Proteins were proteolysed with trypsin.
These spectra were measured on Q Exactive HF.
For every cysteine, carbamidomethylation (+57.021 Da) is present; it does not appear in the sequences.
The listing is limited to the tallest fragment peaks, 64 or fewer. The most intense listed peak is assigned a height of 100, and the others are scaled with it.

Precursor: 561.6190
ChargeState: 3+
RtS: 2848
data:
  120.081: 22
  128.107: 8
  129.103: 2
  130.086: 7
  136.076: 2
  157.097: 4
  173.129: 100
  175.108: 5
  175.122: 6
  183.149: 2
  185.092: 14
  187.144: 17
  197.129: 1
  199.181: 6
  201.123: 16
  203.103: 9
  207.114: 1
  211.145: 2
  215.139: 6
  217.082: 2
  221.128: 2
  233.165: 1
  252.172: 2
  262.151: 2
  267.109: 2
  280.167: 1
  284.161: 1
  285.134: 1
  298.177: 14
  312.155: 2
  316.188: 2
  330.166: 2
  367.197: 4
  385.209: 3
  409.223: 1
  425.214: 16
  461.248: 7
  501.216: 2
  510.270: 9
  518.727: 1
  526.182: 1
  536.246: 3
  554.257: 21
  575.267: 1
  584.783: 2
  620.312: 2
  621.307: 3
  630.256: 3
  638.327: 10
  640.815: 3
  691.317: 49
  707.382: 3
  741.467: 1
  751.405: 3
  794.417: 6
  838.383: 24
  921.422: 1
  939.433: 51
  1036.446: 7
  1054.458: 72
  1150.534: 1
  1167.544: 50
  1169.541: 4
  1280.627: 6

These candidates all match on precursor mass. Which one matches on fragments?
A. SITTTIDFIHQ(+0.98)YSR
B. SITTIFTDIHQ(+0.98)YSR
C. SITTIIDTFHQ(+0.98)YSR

C - SITTIIDTFHQ(+0.98)YSR.

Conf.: very high
Interpreted peaks:
Imm-F 120.081
Imm-Y 136.076
a2 173.129
int(TT-28) 175.108
int(TT-18) 185.092
int(IT-28) 187.144
int(IT-18) 197.129
b2 201.123
int(TT) 203.103
int(IT) 215.139
int(DT) 217.082
y2 262.151
int(HQ(+0.98)) 267.109
b3-18 284.161
int(FH) 285.134
int(ITT-18) 298.177
int(IDT-18) 312.155
int(ITT) 316.188
int(IDT) 330.166
b4-18 385.209
y3 425.214
y8-18^2 518.727
y4-18 536.246
y4 554.257
y9-18^2 575.267
b11-17^2 621.307
y10^2 640.815
y5 691.317
y6 838.383
y7-18 921.422
y7 939.433
y8-18 1036.446
y8 1054.458
y9 1167.544
y10 1280.627